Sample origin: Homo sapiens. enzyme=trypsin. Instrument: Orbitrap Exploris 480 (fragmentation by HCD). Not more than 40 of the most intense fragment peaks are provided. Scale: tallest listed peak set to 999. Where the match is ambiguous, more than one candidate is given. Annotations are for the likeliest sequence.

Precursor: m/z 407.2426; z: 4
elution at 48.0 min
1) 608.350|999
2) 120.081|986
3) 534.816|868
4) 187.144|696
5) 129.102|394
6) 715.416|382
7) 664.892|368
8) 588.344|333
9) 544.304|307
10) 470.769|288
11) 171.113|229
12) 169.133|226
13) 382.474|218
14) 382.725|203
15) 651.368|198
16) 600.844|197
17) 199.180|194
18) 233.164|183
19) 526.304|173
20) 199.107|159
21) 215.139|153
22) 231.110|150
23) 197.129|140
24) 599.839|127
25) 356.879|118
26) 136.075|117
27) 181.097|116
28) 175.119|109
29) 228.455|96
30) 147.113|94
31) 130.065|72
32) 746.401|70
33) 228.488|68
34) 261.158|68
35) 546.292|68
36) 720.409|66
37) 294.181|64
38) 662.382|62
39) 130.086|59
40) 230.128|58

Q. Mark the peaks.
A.
mz,ion
147.113,y1 +K
546.292,y4 +NER
534.816,y9^2+
356.879,y9^3+
608.350,y10^2+ +F
664.892,y11^2+ +I
715.416,y12^2+ +T
382.474,y13^4+ +P
197.129,b2 +VP
662.382,b12^2+
129.102,y1-18
130.086,y1-17
526.304,y9-17^2+
599.839,y10-17^2+
169.133,a2
171.113,int(PT-28)
181.097,int(PT-18)
187.144,int(TI-28)
199.107,int(PT)
215.139,int(TI)
233.164,int(IF-28)
261.158,int(IF)
120.081,immonium F
382.725,y13^4+ isotope

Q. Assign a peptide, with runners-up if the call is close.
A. {"VPTIFPLRGVNERK": "99%"}